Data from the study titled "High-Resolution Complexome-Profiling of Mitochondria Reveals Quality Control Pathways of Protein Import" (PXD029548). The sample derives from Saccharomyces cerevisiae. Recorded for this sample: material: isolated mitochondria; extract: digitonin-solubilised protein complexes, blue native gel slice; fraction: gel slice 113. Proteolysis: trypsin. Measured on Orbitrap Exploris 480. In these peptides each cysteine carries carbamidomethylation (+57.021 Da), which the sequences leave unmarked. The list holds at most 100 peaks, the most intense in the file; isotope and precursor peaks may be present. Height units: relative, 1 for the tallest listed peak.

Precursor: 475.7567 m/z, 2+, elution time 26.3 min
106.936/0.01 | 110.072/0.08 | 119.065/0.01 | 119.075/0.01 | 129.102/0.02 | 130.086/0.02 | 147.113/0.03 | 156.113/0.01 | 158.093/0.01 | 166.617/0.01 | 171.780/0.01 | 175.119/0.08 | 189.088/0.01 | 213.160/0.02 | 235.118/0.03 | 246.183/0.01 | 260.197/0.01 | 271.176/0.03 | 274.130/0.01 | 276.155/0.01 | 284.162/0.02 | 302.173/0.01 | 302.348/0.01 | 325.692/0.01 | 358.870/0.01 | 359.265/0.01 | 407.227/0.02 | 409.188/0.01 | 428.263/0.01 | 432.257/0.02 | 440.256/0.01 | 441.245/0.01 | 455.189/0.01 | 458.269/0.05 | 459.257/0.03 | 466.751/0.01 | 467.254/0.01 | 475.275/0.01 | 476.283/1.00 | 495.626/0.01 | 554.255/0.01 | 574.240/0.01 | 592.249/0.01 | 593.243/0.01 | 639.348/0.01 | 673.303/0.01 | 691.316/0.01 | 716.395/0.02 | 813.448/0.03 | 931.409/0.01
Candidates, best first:
1) HPGGQDVIK: 99%
Mods: none; Calculated mass: 949.4981 Da; Mass error: +0.8 ppm; Cleavages seen: 5 of 8; Protein: L-lactate dehydrogenase (cytochrome) (CYB2, P00175); Protein positions: 123-131; Termini: one end was not made by the enzyme; Order not shown by the fragments: G3-D6
Interpreted peaks: {"147.113": "y1", "260.197": "y2", "359.265": "y3", "716.395": "y7", "813.448": "y8", "407.227": "y8++", "235.118": "b2", "592.249": "b6", "691.316": "b7", "129.102": "y1-H2O", "130.086": "y1-NH3", "274.130": "b3-H2O", "574.240": "b6-H2O", "673.303": "b7-H2O", "466.751": "precursor-H2O++", "455.189": "internal-PGGQD", "554.255": "internal-PGGQDV", "110.072": "Imm-H", "467.254": "precursor-H2O++ iso1"}